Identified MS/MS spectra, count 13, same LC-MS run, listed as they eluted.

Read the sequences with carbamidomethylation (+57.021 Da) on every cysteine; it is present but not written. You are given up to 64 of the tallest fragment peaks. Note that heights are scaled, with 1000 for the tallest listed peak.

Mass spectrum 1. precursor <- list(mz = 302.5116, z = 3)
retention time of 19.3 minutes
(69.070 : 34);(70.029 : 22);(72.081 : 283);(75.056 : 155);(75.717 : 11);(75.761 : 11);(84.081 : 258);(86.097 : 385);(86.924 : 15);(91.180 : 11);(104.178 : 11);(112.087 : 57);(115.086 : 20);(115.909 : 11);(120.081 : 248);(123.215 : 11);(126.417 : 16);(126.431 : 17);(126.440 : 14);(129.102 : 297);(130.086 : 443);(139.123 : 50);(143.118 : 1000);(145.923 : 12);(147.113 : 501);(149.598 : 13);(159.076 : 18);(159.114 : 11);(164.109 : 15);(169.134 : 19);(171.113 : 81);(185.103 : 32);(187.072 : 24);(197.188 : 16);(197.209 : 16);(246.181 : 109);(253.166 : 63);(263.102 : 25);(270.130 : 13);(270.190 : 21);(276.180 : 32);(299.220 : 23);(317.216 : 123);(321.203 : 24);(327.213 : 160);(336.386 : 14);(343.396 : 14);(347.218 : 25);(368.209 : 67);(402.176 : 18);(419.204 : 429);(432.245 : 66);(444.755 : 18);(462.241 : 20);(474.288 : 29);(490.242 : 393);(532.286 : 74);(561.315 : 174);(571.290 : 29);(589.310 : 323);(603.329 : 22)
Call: GIRFDAVK (0.99)
Theoretical neutral mass: 904.5131 Da; Observed mass: 904.513 Da; Order taken from the database: G1-I2
Fragment ions: y1 at 147.113; y2 at 246.181; y3 at 317.216; y3++ at 159.114; y4 at 432.245; y6++ at 368.209; b2 at 171.113; b3 at 327.213; b3++ at 164.109; b5 at 589.310; y1-H2O at 129.102; y1-NH3 at 130.086; a2 at 143.118; a3 at 299.220; a5 at 561.315; internal DA-CO at 159.076; internal DA at 187.072; internal FD at 263.102; internal IR at 270.190; internal RFD at 419.204; internal RFDA at 490.242; internal IRFD at 532.286; immonium V at 72.081; immonium K-NH3 at 84.081; immonium L/I at 86.097; immonium R-NH3 at 112.087; immonium F at 120.081

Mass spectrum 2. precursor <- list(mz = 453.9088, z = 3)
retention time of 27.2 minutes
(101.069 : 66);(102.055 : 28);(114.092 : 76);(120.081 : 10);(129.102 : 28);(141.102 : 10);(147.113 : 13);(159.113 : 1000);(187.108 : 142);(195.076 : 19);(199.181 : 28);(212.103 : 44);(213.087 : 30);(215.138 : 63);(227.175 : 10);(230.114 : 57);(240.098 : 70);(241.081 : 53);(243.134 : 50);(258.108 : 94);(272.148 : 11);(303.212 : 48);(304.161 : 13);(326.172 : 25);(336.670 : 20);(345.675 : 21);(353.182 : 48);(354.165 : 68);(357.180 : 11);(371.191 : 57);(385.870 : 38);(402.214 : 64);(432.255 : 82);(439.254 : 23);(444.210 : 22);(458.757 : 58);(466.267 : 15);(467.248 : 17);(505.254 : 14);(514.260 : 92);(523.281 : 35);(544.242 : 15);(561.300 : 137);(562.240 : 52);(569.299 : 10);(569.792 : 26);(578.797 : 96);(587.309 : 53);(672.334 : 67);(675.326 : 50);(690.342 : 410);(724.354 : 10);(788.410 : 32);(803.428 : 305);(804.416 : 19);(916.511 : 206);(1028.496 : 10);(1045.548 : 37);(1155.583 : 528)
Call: SVQEIIEEERK (0.99)
Theoretical neutral mass: 1358.7042 Da; Observed mass: 1358.705 Da; Order taken from the database: S1-V2
Fragment ions: y1 at 147.113; y2 at 303.212; y3 at 432.255; y4 at 561.300; y5 at 690.342; y5++ at 345.675; y6 at 803.428; y6++ at 402.214; y7 at 916.511; y7++ at 458.757; y8 at 1045.548; y8++ at 523.281; y9++ at 587.309; b2 at 187.108; b4 at 444.210; y1-H2O at 129.102; y4-H2O++ at 272.148; y5-H2O at 672.334; y5-H2O++ at 336.670; y9-NH3++ at 578.797; a2 at 159.113; internal II-CO at 199.181; internal EI-CO at 215.138; internal II at 227.175; internal QE-CO at 230.114; internal QE-H2O at 240.098; internal EI at 243.134; internal QE at 258.108; internal QEI-H2O at 353.182; internal QEI at 371.191; immonium E at 102.055

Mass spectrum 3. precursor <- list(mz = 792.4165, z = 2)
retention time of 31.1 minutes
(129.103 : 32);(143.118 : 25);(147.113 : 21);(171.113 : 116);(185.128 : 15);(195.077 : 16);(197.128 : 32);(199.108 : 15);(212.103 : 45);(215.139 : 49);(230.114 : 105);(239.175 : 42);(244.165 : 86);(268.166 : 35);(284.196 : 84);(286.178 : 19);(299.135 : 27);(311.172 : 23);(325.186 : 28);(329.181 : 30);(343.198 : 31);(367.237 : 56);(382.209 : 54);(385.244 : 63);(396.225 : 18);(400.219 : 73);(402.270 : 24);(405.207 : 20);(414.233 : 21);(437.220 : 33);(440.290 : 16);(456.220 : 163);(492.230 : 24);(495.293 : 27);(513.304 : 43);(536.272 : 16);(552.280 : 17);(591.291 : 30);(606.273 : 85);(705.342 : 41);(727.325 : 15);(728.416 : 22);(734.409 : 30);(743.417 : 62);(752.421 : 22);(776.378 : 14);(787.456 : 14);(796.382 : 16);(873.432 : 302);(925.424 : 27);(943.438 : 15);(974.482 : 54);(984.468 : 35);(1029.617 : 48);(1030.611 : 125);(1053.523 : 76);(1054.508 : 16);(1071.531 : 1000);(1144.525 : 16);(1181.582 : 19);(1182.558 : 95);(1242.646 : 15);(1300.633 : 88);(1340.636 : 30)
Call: VAITQPTPAVNSEEK (0.99)
Theoretical neutral mass: 1582.8203 Da; Observed mass: 1582.818 Da; Order taken from the database: V1-A2, S12-E14
Fragment ions: y1 at 147.113; y4 at 492.230; y5 at 606.273; y6 at 705.342; y7 at 776.378; y8 at 873.432; y8++ at 437.220; y9 at 974.482; y10 at 1071.531; y10++ at 536.272; y12 at 1300.633; b2 at 171.113; b3 at 284.196; b4 at 385.244; b5 at 513.304; y1-H2O at 129.103; y10-H2O at 1053.523; y10-NH3 at 1054.508; y11-H2O at 1181.582; y11-NH3 at 1182.558; y11-H2O++ at 591.291; b4-H2O at 367.237; b5-H2O at 495.293; a2 at 143.118; internal AI at 185.128; internal IT-H2O at 197.128; internal PT at 199.108; internal TQ-H2O at 212.103; internal IT at 215.139; internal TQ at 230.114; internal PAV at 268.166; internal AIT at 286.178; internal ITQ-H2O at 325.186; internal ITQ at 343.198; internal PAVN at 382.209; internal AITQ at 414.233

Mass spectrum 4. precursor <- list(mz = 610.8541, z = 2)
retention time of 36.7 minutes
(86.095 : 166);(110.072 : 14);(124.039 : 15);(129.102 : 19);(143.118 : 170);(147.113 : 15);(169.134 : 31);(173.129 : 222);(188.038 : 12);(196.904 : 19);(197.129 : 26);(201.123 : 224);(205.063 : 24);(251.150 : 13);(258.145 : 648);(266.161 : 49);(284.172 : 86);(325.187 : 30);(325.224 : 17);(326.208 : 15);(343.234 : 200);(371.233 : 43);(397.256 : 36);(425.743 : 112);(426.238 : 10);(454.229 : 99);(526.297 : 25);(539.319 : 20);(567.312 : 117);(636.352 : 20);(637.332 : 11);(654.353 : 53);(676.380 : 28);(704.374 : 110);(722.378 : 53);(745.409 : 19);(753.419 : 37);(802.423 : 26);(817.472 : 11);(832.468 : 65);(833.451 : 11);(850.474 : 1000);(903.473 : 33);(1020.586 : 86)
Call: SLGIPVQEIHK (0.99)
Theoretical neutral mass: 1219.6925 Da; Observed mass: 1219.694 Da; Order taken from the database: S1-L2
Fragment ions: y1 at 147.113; y2 at 284.172; y3 at 397.256; y4 at 526.297; y5 at 654.353; y6 at 753.419; y7 at 850.474; y7++ at 425.743; y9 at 1020.586; b2 at 201.123; b3 at 258.145; b4 at 371.233; y1-H2O at 129.102; y2-H2O at 266.161; y5-H2O at 636.352; y5-NH3 at 637.332; y7-H2O at 832.468; y7-NH3 at 833.451; a2 at 173.129; a4 at 343.234; internal PV-CO at 169.134; internal PV at 197.129; internal IH at 251.150; internal PVQ at 325.187; internal PVQE at 454.229; internal PVQEI at 567.312; internal PVQEIH at 704.374; immonium L/I at 86.095; immonium H at 110.072

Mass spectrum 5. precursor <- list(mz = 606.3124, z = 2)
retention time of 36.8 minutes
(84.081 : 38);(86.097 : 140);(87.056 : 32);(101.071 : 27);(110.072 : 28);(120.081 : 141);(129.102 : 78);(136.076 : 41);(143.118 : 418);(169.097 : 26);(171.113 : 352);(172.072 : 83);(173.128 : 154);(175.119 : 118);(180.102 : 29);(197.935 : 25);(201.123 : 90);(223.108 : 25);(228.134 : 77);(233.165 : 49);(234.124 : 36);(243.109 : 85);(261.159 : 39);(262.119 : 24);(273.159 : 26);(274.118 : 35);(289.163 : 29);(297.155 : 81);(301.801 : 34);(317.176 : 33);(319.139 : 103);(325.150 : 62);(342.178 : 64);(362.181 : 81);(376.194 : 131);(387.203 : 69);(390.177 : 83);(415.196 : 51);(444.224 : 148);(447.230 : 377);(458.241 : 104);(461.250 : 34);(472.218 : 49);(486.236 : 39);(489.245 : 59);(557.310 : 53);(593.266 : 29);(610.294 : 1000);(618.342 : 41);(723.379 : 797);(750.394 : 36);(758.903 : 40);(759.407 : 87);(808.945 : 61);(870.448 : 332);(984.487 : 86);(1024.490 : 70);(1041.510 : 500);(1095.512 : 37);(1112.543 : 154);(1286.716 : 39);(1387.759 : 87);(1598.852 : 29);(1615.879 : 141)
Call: VAGNFLYASNR (0.99)
Theoretical neutral mass: 1210.6095 Da; Observed mass: 1210.610 Da; Order taken from the database: none
Fragment ions: y1 at 175.119; y2 at 289.163; y3 at 376.194; y4 at 447.230; y5 at 610.294; y6 at 723.379; y7 at 870.448; y8 at 984.487; y9 at 1041.510; y10 at 1112.543; b2 at 171.113; b3 at 228.134; b4 at 342.178; b5 at 489.245; y5-NH3 at 593.266; y9-NH3 at 1024.490; y10-NH3 at 1095.512; b4-NH3 at 325.150; b5-NH3 at 472.218; a2 at 143.118; a5 at 461.250; internal GN at 172.072; internal FL-CO at 233.165; internal NF-CO at 234.124; internal AGN at 243.109; internal FL at 261.159; internal NF at 262.119; internal GNF at 319.139; internal AGNF at 390.177; immonium L/I at 86.097; immonium N at 87.056; immonium F at 120.081; immonium Y at 136.076

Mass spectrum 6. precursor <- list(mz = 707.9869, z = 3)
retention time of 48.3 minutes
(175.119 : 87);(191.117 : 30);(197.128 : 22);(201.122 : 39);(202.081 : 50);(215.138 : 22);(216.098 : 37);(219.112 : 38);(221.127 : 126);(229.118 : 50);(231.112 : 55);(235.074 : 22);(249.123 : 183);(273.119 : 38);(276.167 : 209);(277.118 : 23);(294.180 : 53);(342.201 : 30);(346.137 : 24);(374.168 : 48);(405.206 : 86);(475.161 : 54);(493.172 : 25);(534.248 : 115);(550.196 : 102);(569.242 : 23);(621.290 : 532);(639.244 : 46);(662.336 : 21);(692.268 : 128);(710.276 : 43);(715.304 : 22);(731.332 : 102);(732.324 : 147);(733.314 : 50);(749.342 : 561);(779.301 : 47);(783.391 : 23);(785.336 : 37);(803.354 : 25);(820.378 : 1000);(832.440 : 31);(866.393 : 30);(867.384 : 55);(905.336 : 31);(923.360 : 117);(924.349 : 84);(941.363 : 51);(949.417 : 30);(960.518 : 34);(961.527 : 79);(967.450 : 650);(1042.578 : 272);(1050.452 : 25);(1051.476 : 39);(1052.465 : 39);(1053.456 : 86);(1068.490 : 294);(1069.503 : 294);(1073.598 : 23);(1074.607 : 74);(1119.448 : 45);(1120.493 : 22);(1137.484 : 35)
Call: EFSM(ox)GAASGSLTFAQSEETR (0.99)
Theoretical neutral mass: 2120.9321 Da; Observed mass: 2120.939 Da; Order taken from the database: E1-F2, S3-A6, S8-S10
Fragment ions: y1 at 175.119; y2 at 276.167; y3 at 405.206; y4 at 534.248; y5 at 621.290; y6 at 749.342; y7 at 820.378; y8 at 967.450; y9 at 1068.490; b2 at 277.118; b6 at 639.244; b7 at 710.276; b10 at 941.363; y6-H2O at 731.332; y6-NH3 at 732.324; y7-NH3 at 803.354; y9-NH3 at 1051.476; b3-H2O at 346.137; b4-H2O at 493.172; b5-H2O at 550.196; b7-H2O at 692.268; b8-CH4SO at 733.314; b8-H2O at 779.301; b10-H2O at 923.360; b12-H2O at 1137.484; a2 at 249.123; internal FA-CO at 191.117; internal LT-H2O at 197.128; internal SL at 201.122; internal LT at 215.138; internal QS at 216.098; internal FA at 219.112; internal SM(ox) at 235.074
Looks chimeric with: NSATPIGITADDLK/2 at m/z 708.37, with b2 at 202.081; b3 at 273.119; b4 at 374.168; y6 at 662.336; y8 at 832.440; y10 at 1042.578

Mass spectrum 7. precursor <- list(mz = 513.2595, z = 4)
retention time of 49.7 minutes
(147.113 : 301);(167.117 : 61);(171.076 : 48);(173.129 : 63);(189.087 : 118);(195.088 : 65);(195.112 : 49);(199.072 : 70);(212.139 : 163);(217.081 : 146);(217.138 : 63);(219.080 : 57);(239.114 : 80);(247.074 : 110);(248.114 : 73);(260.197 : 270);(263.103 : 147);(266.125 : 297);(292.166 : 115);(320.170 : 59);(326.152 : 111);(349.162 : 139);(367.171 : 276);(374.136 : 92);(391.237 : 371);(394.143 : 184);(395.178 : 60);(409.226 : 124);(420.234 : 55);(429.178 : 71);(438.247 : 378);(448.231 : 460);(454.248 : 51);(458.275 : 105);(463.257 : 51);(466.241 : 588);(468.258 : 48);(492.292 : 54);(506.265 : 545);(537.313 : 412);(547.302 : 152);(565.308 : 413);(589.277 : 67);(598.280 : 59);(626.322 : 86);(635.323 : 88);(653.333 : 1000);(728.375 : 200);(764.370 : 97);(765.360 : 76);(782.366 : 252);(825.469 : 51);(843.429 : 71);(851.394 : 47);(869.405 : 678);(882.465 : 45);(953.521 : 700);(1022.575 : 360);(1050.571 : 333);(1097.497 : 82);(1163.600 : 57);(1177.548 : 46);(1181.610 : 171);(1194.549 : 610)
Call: AGHTVVYKPPMSEFDMLK (0.99)
Theoretical neutral mass: 2049.0064 Da; Observed mass: 2049.009 Da; Order taken from the database: A1-H3
Fragment ions: y1 at 147.113; y2 at 260.197; y3 at 391.237; y4 at 506.265; y5 at 653.333; y6 at 782.366; y7 at 869.405; y9 at 1097.497; y10 at 1194.549; b3 at 266.125; b4 at 367.171; b5 at 466.241; b6 at 565.308; b7 at 728.375; b9 at 953.521; b10 at 1050.571; b11 at 1181.610; y5-H2O at 635.323; y6-H2O at 764.370; y7-H2O at 851.394; b3-H2O at 248.114; b4-H2O at 349.162; b5-H2O at 448.231; b6-H2O at 547.302; b9-H2O++ at 468.258; b11-H2O at 1163.600; a5 at 438.247; a6 at 537.313; a10 at 1022.575; internal PP-CO at 167.117; internal SE-CO at 189.087; internal GH at 195.088; internal PP at 195.112; internal SE-H2O at 199.072; internal SE at 217.081; internal MS at 219.080; internal HT at 239.114; internal DM at 247.074; internal FD at 263.103; internal YK at 292.166; internal PPM at 326.152; internal FDM at 394.143; internal KPPM at 454.248; internal TVVY at 463.257

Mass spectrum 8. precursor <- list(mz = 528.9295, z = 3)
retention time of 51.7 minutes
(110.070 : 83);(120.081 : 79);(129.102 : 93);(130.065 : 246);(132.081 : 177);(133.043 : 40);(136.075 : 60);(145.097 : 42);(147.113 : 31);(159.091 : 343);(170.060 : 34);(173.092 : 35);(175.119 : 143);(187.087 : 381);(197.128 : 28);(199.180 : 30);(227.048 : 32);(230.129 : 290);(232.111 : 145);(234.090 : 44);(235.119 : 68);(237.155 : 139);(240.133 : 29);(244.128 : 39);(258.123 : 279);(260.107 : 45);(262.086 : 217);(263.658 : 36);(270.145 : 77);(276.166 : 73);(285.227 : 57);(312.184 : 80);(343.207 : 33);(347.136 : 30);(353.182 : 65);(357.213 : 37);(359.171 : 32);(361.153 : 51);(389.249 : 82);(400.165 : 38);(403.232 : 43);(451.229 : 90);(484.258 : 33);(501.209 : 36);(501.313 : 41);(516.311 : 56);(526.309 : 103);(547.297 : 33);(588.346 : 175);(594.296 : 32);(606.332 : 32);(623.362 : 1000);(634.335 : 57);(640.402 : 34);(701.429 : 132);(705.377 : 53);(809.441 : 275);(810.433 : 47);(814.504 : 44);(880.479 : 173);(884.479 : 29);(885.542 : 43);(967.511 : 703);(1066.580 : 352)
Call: AWTCVSAWPHITR (0.99)
Theoretical neutral mass: 1583.7667 Da; Observed mass: 1583.767 Da; Order taken from the database: A1-W2
Fragment ions: y1 at 175.119; y2 at 276.166; y3 at 389.249; y4 at 526.309; y4++ at 263.658; y5 at 623.362; y5++ at 312.184; y6 at 809.441; y7 at 880.479; y8 at 967.511; y8++ at 484.258; y9 at 1066.580; b2 at 258.123; b3 at 359.171; y5-NH3 at 606.332; a2 at 230.129; internal CV-CO at 232.111; internal TC-CO at 234.090; internal PH at 235.119; internal CV at 260.107; internal TC at 262.086; internal CVS at 347.136; internal TCV at 361.153; immonium H at 110.070; immonium C(cam) at 133.043; immonium W at 159.091

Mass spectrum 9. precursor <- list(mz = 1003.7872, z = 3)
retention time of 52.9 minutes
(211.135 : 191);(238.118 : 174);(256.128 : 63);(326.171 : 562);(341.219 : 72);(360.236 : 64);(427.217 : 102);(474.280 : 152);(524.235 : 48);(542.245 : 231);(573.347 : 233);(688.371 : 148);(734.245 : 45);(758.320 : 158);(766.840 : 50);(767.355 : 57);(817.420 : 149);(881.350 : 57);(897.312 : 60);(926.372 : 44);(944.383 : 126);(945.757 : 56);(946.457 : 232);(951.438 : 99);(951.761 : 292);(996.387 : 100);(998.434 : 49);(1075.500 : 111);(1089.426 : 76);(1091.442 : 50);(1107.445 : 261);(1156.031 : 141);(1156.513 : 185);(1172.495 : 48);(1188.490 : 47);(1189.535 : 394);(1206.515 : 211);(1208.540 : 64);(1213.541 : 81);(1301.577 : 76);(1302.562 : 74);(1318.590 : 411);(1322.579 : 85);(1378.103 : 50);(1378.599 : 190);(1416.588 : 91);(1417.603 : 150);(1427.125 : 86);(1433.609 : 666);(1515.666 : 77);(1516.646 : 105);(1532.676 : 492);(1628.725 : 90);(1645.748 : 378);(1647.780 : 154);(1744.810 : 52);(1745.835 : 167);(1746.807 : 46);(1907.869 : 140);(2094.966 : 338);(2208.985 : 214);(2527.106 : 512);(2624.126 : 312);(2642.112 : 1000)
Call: GTPLDTDTDGEYVIVDENEEEDVNGRK (0.99)
Theoretical neutral mass: 3008.3371 Da; Observed mass: 3008.340 Da; Order taken from the database: G1-P3, L4-T8, D9-E11, G25-K27
Fragment ions: y3 at 360.236; y4 at 474.280; y5 at 573.347; y6 at 688.371; y7 at 817.420; y8 at 946.457; y9 at 1075.500; y10 at 1189.535; y11 at 1318.590; y12 at 1433.609; y13 at 1532.676; y13++ at 766.840; y14 at 1645.748; y15 at 1744.810; y16 at 1907.869; y19 at 2208.985; b3 at 256.128; y10-NH3 at 1172.495; y11-NH3 at 1301.577; y12-NH3 at 1416.588; y13-NH3 at 1515.666; y13-NH3++ at 758.320; y14-NH3 at 1628.725; y23-NH3 at 2624.126; y25-NH3++ at 1417.603; b3-H2O at 238.118; internal PLD at 326.171; internal TPLD at 427.217; internal PLDTD at 542.245

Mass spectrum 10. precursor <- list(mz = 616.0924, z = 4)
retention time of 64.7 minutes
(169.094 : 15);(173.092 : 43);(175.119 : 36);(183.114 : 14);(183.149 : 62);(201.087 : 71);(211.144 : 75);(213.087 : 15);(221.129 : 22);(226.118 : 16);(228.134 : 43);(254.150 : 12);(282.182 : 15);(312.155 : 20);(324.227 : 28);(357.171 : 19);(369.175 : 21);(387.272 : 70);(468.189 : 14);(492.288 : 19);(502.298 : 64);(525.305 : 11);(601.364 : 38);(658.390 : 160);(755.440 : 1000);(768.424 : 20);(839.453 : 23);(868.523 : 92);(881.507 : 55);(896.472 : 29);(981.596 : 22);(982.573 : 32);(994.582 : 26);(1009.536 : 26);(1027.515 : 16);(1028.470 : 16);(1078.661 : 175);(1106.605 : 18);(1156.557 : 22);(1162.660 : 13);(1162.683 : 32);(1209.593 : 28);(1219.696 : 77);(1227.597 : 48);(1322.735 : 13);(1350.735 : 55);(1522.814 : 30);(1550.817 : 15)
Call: GVAEMGPALKDDKAPLLPGVDIVR (0.90)
Theoretical neutral mass: 2460.3410 Da; Observed mass: 2460.340 Da; Order taken from the database: G1-A3, E4-A14, P15-L16, I22-V23
Fragment ions: y1 at 175.119; y3 at 387.272; y4 at 502.298; y5 at 601.364; y6 at 658.390; y7 at 755.440; y8 at 868.523; y10 at 1078.661; b3 at 228.134; internal AE-CO at 173.092; internal PL-CO at 183.149; internal AE at 201.087; internal PL at 211.144; internal GPA at 226.118; internal PGV at 254.150; internal PAL at 282.182; internal PLL at 324.227; internal PGVD at 369.175; internal PALKD at 525.305

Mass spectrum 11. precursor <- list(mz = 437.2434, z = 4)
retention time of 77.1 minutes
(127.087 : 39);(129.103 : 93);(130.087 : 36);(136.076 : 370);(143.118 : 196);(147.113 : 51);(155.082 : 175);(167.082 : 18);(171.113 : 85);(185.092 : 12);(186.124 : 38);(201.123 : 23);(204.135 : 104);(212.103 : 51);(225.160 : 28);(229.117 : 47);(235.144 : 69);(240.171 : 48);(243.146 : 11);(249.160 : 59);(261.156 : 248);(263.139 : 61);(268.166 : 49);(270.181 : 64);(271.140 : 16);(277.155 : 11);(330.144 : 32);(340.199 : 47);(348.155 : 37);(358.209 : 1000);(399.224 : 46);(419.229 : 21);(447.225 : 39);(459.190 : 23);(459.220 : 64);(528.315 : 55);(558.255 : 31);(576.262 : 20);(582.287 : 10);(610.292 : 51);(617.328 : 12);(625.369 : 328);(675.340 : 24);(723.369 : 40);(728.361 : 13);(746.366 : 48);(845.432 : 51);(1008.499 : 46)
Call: GLVEPSYVYLPGIPGGK (0.99)
Theoretical neutral mass: 1744.9400 Da; Observed mass: 1744.944 Da; Order taken from the database: G1-L2, P5-Y7, V8-Y9, G12-I13
Fragment ions: y1 at 147.113; y2 at 204.135; y3 at 261.156; y4 at 358.209; y6 at 528.315; y7 at 625.369; b2 at 171.113; b3 at 270.181; b4 at 399.224; b7 at 746.366; b9 at 1008.499; y1-H2O at 129.103; y1-NH3 at 130.087; y2-H2O at 186.124; y3-H2O at 243.146; y4-H2O at 340.199; y12-NH3++ at 617.328; b7-H2O at 728.361; a2 at 143.118; internal PG-CO at 127.087; internal PG at 155.082; internal PS-H2O at 167.082; internal PS at 185.092; internal VE-CO at 201.123; internal PGG at 212.103; internal VE at 229.117; internal YV-CO at 235.144; internal YL-CO at 249.160; internal YV at 263.139; internal LPG at 268.166; internal YL at 277.155; internal PSY-H2O at 330.144; internal PSY at 348.155; internal PSYV at 447.225; internal PSYVY at 610.292; internal PSYVYL at 723.369; immonium Y at 136.076

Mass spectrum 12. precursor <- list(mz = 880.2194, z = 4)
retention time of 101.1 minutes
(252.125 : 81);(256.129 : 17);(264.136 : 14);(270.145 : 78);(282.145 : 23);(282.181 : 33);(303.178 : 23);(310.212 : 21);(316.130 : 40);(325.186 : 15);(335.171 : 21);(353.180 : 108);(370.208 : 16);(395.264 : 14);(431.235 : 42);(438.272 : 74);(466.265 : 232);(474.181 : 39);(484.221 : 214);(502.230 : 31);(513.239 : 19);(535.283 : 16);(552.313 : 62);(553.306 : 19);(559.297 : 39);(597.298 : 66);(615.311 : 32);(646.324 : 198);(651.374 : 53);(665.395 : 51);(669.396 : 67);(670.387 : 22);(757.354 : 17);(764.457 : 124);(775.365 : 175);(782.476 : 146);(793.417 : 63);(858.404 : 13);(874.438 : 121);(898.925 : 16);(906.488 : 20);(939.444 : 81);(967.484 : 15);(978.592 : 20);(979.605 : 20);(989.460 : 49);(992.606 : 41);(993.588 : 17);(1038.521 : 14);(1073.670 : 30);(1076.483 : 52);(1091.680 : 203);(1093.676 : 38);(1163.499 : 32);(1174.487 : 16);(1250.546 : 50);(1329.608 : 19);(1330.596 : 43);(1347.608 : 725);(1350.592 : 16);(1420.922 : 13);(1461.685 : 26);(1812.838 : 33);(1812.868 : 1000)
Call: LVSIAGQIPLVPATMTLPPSALPSSSDVESQQQR (0.90)
Theoretical neutral mass: 3516.8498 Da; Observed mass: 3516.848 Da; Order taken from the database: L1-Q7, P9-L10, P12-L17, P19-L22, Q33-R34
Fragment ions: y2 at 303.178; y3 at 431.235; y4 at 559.297; y5 at 646.324; y6 at 775.365; y7 at 874.438; y8 at 989.460; y9 at 1076.483; y11 at 1250.546; y12 at 1347.608; y16++ at 858.404; y17 at 1812.868; b7 at 669.396; b8 at 782.476; b10 at 992.606; b11 at 1091.680; y6-H2O at 757.354; y12-H2O at 1329.608; y12-NH3 at 1330.596; b3-H2O at 282.181; b4-H2O at 395.264; b7-H2O at 651.374; b8-H2O at 764.457; b11-H2O at 1073.670; internal PSA at 256.129; internal PPS-H2O at 264.136; internal PAT at 270.145; internal PPS at 282.145; internal PLV at 310.212; internal PPSA at 353.180; internal IAGQ at 370.208; internal PPSAL at 466.265; internal PSSSD at 474.181; internal PATMT at 502.230; internal PATMTL at 615.311

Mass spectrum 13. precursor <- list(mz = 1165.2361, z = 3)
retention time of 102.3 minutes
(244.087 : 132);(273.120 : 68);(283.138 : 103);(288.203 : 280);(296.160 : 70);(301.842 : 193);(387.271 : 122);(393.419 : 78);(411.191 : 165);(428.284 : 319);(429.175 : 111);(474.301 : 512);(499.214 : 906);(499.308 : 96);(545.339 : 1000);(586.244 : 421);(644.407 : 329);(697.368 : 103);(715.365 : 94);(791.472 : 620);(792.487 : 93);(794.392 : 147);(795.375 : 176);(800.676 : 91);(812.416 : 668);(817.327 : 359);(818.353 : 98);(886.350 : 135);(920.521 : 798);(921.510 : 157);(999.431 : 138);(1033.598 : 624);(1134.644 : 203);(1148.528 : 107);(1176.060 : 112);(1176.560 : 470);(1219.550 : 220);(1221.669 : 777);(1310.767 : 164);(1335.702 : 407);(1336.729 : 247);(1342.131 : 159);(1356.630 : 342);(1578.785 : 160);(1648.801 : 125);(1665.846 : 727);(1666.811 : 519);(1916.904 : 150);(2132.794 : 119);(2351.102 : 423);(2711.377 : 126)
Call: ILSPANTDPPTDGYADSISDQNSTLEFVASVIR (0.90)
Theoretical neutral mass: 3492.6896 Da; Observed mass: 3492.686 Da; Order taken from the database: I1-D8, P9-I18, D20-Q21, I32-R33
Fragment ions: y2 at 288.203; y3 at 387.271; y4 at 474.301; y5 at 545.339; y6 at 644.407; y7 at 791.472; y8 at 920.521; y9 at 1033.598; y10 at 1134.644; y11 at 1221.669; y12 at 1335.702; y14 at 1578.785; y15 at 1665.846; b8 at 812.416; y15-NH3 at 1648.801; b8-H2O at 794.392; b8-NH3 at 795.375; internal PAN at 283.138; internal PPT at 296.160; internal PANTD at 499.214

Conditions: In terms of species, the sample is from Sordaria macrospora. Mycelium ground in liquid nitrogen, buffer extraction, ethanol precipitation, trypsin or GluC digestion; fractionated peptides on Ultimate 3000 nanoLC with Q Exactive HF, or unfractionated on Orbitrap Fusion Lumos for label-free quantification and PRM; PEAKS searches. The sample: strain: R19027 (wild type); genotype: wild type; genome: PRJNA391581; material: mycelium; time: 7 days; medium: BMM liquid medium; method: trypsin digestion, pH 8. Peptides were generated by digestion with trypsin.